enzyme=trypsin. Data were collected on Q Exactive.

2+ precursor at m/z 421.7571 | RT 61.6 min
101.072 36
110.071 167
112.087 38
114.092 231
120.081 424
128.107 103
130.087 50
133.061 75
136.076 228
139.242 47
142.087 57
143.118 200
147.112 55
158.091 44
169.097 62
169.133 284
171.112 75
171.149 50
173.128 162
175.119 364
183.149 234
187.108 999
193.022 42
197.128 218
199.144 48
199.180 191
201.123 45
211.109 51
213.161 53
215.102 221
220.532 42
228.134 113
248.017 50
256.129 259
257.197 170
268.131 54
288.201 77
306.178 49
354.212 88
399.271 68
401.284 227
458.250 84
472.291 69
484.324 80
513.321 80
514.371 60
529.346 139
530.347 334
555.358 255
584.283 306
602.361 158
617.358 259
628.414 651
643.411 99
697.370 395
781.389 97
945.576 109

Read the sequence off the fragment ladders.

The neutral mass of the precursor (m/z 421.7571, 2+) is 841.500 Da.

Start at 19.018 (water plus a proton) and follow the y series from the C-terminus:
y1 175.119: +156.101 = R
y2 288.201: +113.082 = L/I
y3 401.284: +113.083 = L/I
y4 529.346: +128.062 = Q
y5 628.414: +99.068 = V
From the last y ion to the whole peptide (MH+): 214.09 = possibly D + V

From these steps alone: (214.09 Da)VQLLR. L = Leu or Ile.

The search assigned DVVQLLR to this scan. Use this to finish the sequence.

214.09 = DV (calculated 214.095)
Its calculated mass is 841.502 Da, and the precursor gives 841.500.

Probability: 0.99
Peak identities: y1+ at 175.119, y2+ at 288.201, y3+ at 401.284, y4+ at 529.346, y5+ at 628.414, b2+ at 215.102, y1-NH3+ at 158.091, a2+ at 187.108, Imm-Q at 101.072, Imm-R-NH3 at 112.087